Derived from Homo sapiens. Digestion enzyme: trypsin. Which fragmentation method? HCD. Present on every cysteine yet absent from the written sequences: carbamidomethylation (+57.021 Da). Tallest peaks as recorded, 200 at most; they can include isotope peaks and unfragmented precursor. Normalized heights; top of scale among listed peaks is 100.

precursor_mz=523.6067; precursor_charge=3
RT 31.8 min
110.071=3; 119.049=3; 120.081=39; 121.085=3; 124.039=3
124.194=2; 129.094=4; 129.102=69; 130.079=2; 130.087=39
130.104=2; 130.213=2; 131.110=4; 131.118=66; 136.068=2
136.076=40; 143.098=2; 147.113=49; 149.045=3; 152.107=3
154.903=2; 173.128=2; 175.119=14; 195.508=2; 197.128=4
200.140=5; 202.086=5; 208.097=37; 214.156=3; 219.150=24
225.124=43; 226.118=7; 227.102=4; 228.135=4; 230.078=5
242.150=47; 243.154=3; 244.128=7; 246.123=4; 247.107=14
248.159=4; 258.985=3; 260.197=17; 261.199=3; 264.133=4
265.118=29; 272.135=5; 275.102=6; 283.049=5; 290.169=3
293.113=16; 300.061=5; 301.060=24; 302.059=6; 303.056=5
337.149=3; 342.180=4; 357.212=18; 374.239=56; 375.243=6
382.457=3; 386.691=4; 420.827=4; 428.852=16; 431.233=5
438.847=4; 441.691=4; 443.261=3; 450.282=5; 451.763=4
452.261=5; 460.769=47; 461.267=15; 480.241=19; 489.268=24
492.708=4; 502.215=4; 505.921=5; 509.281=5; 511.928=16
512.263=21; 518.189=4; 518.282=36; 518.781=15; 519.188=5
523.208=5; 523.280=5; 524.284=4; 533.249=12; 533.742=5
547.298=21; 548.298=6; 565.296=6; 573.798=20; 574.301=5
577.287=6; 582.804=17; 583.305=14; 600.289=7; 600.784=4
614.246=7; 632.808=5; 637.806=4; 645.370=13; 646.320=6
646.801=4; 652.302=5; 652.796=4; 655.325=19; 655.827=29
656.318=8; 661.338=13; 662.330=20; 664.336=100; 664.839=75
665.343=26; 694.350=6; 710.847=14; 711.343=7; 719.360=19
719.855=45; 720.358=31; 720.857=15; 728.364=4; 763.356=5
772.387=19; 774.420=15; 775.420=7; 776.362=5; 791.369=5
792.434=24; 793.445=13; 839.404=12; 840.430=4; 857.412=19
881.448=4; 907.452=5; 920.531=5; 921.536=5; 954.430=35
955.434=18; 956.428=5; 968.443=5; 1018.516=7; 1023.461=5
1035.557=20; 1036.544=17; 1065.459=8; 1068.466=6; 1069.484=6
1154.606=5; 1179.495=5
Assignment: LQYEDKFRN[Deamidated]NLK (confidence 90%); alternatively LQYEDKFRNN[Deamidated]LK (confidence 10%)
The doubt is over which residue is modified.
Modified residues: deamidation on N9
Chemical formula: C70H109N19O22
Theoretical neutral mass: 1567.7995 Da
Precursor mass error: -0.8 ppm
Share of listed intensity explained: 59%
From protein: Nucleotide exchange factor SIL1 (SIL1, Q9H173)
Position in protein: 104-115
Protein's organism: Homo sapiens
Assigned peaks (best match): F immonium (120.081) | F immonium iso1 (121.085) | y1-18 (129.102) | y1-17 (130.087) | y1-18 iso1 (130.104) | Y immonium (136.076) | y1 (147.113) | internal NL-28 (200.140) | a2 (214.156) | b2-17 (225.124) | internal NL (228.135) | internal N[Deamidated]N (230.078) | b2 (242.150) | b2 iso1 (243.154) | internal DK (244.128) | y2 (260.197) | y2 iso1 (261.199) | internal YE-28 (265.118) | internal RN[Deamidated] (272.135) | internal YE-18 (275.102) | internal YE (293.113) | y3-17 (357.212) | y3 (374.239) | y3 iso1 (375.243) | y7^2 (460.769) | y7^2 iso1 (461.267) | y4 (489.268) | y8-18^2 (509.281) | y8^2 (518.282) | y8^2 iso1 (518.781) | internal FRN[Deamidated]N (533.249) | internal DKFR (547.298) | internal DKFR iso1 (548.298) | y9-18^2 (573.798) | y9-18^2 iso1 (574.301) | y9^2 (582.804) | y9^2 iso1 (583.305) | y5 (645.370) | b10-17^2 (646.801) | y10-17^2 (655.827) | y10^2 (664.336) | y10^2 iso1 (664.839) | y10^2 iso2 (665.343) | y11-18^2 (719.360) | y11-17^2 (719.855) | y11-17^2 iso1 (720.358) | y11-17^2 iso2 (720.857) | y11^2 (728.364) | y6 (792.434) | y7 (920.531) | y7 iso1 (921.536) | y8 (1035.557)